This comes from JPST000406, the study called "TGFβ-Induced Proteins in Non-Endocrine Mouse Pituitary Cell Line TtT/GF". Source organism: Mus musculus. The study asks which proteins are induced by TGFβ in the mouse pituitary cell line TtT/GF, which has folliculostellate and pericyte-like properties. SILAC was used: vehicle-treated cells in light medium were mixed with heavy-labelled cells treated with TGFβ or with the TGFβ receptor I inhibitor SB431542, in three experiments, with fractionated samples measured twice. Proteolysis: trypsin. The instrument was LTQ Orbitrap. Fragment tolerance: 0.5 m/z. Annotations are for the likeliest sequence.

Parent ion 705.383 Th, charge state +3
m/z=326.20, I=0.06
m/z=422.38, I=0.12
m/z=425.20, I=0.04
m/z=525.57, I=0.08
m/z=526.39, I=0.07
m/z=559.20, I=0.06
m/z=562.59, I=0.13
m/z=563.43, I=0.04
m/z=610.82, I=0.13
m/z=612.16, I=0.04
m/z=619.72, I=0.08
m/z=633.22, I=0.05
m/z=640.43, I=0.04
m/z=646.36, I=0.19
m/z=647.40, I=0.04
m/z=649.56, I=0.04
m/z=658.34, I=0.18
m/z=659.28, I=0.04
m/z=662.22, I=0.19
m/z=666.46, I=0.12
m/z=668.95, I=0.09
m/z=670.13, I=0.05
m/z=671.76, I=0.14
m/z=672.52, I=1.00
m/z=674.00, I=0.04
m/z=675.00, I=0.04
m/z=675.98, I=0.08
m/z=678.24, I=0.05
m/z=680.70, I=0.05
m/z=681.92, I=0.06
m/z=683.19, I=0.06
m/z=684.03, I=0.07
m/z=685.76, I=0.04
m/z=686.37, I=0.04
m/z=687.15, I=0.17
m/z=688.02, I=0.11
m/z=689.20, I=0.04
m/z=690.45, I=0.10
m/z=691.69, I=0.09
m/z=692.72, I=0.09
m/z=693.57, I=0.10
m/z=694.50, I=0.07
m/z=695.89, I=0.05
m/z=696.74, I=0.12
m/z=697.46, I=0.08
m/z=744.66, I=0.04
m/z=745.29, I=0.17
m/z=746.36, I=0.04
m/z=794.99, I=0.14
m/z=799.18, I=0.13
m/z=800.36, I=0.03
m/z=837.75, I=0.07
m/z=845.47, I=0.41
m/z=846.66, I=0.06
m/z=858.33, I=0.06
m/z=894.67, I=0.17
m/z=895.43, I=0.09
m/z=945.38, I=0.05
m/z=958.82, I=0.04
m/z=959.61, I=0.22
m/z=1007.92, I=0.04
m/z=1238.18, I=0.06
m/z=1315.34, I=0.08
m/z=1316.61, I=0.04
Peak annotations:
  422.38 y4
  646.36 y6 +SH
  745.29 y7 +V
  858.33 y8 +L
  945.38 y9 +S
  794.99 y15++
  845.47 y16++ +T
  959.61 y18++ +EV
  1007.92 y19++ +P
  672.52 y19+++
  326.20 b3 +VPE
  425.20 b4 +V
  686.37 b6 +TC(+57.02)
  799.18 b7 +I
  619.72 b12-H2O++
  658.34 y13++ or a6
  647.40 y6 13C
  746.36 y7 13C
  800.36 b7 13C
Shortlist:
1) VPEVTC(+57.02)IPTATSLVSHPATK(+6.02): 0.99
Calculated monoisotopic mass: 2113.1185 Da
Matched intensity: 47%
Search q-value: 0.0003
Protein match: Zinc fingers and homeoboxes protein 3 (Zhx3, Q8C0Q2)
Residues: 577-596
Species: Mus musculus
Observed mass: 2113.127 Da